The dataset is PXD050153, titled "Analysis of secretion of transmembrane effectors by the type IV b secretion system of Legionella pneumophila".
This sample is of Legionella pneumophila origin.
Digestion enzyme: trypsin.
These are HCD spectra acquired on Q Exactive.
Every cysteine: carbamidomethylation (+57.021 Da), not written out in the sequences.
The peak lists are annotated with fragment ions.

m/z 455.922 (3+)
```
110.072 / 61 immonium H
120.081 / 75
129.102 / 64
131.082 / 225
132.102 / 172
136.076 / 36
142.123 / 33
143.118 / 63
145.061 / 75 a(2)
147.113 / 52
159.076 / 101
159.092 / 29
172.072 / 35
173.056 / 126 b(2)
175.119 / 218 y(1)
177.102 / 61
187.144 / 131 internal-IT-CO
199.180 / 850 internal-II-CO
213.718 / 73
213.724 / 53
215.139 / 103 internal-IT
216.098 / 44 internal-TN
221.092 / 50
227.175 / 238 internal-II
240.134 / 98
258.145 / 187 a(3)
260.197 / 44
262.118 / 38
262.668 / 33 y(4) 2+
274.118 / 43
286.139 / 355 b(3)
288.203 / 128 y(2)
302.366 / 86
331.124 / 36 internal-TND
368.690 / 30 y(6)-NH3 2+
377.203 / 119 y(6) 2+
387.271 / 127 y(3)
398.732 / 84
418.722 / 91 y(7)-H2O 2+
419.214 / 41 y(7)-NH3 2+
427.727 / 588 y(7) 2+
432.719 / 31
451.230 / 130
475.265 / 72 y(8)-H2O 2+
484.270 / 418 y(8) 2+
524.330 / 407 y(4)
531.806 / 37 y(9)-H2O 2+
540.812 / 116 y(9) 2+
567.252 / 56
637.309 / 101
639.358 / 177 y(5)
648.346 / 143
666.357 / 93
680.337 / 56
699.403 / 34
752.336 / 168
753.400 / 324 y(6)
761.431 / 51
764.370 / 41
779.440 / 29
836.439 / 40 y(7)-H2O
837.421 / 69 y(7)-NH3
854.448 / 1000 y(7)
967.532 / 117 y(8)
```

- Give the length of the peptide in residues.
  A total of 12 residues.

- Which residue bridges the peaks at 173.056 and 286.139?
  The gap is 113.083, which matches leucine or isoleucine (L/I), residue mass 113.084.

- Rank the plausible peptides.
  {"N(deam)GIIITNDHVIR": 0.98}

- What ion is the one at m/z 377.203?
  m/z 377.203 is y(6) 2+: the last 6 residues (NDHVIR), charge 2+.

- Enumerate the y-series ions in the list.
  y1, y2, y3, y4, y5, y6, y7, y8 and y9.